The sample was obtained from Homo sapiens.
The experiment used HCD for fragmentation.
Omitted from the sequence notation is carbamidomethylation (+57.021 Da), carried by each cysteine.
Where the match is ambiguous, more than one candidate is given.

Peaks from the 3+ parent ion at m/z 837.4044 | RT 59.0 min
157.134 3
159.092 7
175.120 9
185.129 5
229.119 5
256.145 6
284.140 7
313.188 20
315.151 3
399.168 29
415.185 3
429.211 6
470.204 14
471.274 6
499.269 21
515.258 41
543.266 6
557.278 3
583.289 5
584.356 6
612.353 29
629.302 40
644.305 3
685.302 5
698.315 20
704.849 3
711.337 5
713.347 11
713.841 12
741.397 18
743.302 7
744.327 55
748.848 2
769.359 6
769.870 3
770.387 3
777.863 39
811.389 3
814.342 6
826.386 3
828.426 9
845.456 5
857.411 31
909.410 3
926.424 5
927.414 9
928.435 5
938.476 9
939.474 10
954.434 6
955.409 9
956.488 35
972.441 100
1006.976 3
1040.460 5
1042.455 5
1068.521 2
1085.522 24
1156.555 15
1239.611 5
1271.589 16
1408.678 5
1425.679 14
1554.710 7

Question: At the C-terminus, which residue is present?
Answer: Residue: arginine (R).

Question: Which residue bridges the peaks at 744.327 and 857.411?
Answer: The gap is 113.084, which matches leucine or isoleucine (L/I), residue mass 113.084.

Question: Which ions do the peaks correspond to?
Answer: y8 972.441 | y6 744.327 | y4 515.258 | y5 629.302 | y13(2+) 777.863 | b8 956.488 | y7 857.411 | b5 612.353 | internal PWD 399.168 | y9 1085.522 | b4 499.269 | b3 313.188 | internal PWDAID 698.315 | b6 741.397 | y11 1271.589 | y10 1156.555 | b12 1425.679 | internal PWDA 470.204 | b8-H2O 13C 939.474 | y1 175.120 | b7 828.426 | y8-NH3 955.409 | b8-H2O 938.476 | internal PW 284.140 | imm W 159.092 | y13 1554.710 | y9(2+) 543.266 | a5 584.356 | a4 471.274 | y8-H2O 954.434 | y13-NH3(2+) 769.359 | internal PW-CO 256.145 | y7(2+) 429.211 | b10 1239.611 | internal ID 229.119 | b2 185.129 | internal PWDAI 583.289 | a2 157.134 | internal DAID 415.185 | y5(2+) 315.151 | b7-NH3 811.389

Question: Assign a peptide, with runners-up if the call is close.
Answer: LAQWIESQPWDAIDLDNPQDR
P(correct): 99%

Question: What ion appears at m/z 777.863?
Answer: Assignment for m/z 777.863: y13(2+), i.e. the last 13 residues (PWDAIDLDNPQDR), charge 2+.

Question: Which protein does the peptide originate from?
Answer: Signal transducer and activator of transcription 5A (STAT5A, P42229), residues 34 to 54.

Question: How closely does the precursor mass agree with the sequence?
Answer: The calculated m/z is 837.4031, so the error is +1.6 ppm.